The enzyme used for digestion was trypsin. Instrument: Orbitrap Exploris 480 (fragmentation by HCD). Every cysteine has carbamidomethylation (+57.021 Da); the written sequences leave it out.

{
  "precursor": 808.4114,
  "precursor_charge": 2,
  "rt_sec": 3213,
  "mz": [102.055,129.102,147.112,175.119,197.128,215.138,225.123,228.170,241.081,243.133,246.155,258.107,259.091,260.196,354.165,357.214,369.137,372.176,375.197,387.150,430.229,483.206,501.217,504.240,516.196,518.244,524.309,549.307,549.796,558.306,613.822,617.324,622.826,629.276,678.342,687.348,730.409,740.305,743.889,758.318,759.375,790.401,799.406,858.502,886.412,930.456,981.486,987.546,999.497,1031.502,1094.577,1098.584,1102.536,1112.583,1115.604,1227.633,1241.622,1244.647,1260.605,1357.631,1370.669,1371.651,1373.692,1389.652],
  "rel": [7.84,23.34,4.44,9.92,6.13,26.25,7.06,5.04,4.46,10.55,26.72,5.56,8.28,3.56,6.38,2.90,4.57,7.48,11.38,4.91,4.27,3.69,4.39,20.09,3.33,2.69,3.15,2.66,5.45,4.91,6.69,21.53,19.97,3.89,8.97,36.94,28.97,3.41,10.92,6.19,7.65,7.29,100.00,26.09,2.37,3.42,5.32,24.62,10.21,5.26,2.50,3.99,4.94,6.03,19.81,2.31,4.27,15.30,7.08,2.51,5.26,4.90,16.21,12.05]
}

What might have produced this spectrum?
EIEEQEKLIEEAR
Chance of being right: 99%

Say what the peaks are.
175.119 is y1, 246.155 is y2, 375.197 is y3, 504.240 is y4, 617.324 is y5, 730.409 is y6, 858.502 is y7, 987.546 is y8, 1115.604 is y9, 558.306 is y9 2+, 1244.647 is y10, 622.826 is y10 2+, 1373.692 is y11, 687.348 is y11 2+, 743.889 is y12 2+, 243.133 is b2, 372.176 is b3, 501.217 is b4, 629.276 is b5, 758.318 is b6, 886.412 is b7, 999.497 is b8, 1112.583 is b9, 1241.622 is b10, 1370.669 is b11, 1098.584 is y9-NH3, 549.796 is y9-NH3 2+, 613.822 is y10-H2O 2+, 678.342 is y11-H2O 2+, 225.123 is b2-H2O, 354.165 is b3-H2O, 483.206 is b4-H2O, 740.305 is b6-H2O, 981.486 is b8-H2O, 1094.577 is b9-H2O, 102.055 is a1, 215.138 is a2, 799.406 is precursor-H2O 2+, 241.081 is int(EE-H2O), 258.107 is int(EQ), 259.091 is int(EE), 369.137 is int(EEQ-H2O), 387.150 is int(EEQ), 516.196 is int(EEQE)
Looks chimeric with: VKEGTATGSFDTYLK, charge 2, m/z 808.91; its peaks: 147.112 is y1, 228.170 is b2, 260.196 is y2, 357.214 is b3, 524.309 is y4, 930.456 is y8, 1031.502 is y9, 1102.536 is y10, 1260.605 is y12, 1357.631 is b13, 1389.652 is y13